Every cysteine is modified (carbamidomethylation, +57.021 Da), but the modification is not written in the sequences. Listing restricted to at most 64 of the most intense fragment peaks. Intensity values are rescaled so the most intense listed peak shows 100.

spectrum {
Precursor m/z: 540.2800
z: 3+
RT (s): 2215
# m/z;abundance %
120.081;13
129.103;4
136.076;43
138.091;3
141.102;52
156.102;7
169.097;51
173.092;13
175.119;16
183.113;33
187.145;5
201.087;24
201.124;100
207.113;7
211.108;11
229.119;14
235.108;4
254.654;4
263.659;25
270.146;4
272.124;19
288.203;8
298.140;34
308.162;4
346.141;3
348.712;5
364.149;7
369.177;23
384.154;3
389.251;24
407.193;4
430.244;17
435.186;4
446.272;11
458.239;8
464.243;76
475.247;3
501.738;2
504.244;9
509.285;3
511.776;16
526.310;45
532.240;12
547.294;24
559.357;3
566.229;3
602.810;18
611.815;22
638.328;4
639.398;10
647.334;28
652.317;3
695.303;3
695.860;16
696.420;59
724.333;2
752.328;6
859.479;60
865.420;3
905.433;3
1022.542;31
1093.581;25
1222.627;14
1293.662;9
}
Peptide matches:
1. EVPAEAYYGIHTLR (very strong, 99%)
Mods: none; Chemical formula: C74H111N19O22; Precursor error: +1.9 ppm; Intensity explained: 88%; Cleavages seen: 12 of 13; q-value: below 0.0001; Protein match: Aspartate ammonia-lyase (aspA, A0A6L9JN08); Position in protein: 16-29; Precursor neutral mass: 1617.818 Da; Order taken from the database: E1-V2
Annotated peaks:
y(1) 175.12
y(2) 288.20
y(3) 389.25
y(4) 526.31
y(4)(2+) 263.66
y(5) 639.40
y(6) 696.42
y(6)(2+) 348.71
y(7) 859.48
y(7)(2+) 430.24
y(8) 1022.54
y(8)(2+) 511.78
y(9) 1093.58
y(9)(2+) 547.29
y(10) 1222.63
y(10)(2+) 611.82
y(11) 1293.66
y(11)(2+) 647.33
y(12)(2+) 695.86
y(12)(3+) 464.24
b(2) 229.12
y(4)-17 509.29
y(4)-18(2+) 254.65
y(10)-18(2+) 602.81
y(11)-18(2+) 638.33
b(2)-18 211.11
b(3)-18 308.16
a(2) 201.12
PA-28 internal 141.10
PA internal 169.10
AE-28 internal 173.09
AE internal 201.09
AY-28 internal 207.11
AY internal 235.11
AEA internal 272.12
PAE internal 298.14
EAY-18 internal 346.14
EAY internal 364.15
PAEA internal 369.18
YYG internal 384.15
AEAY internal 435.19
PAEAY internal 532.24
PAEAYY internal 695.30
imm Y 136.08

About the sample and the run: The analysed material came from Photorhabdus laumondii. Digestion enzyme: trypsin. Acquired on Q Exactive.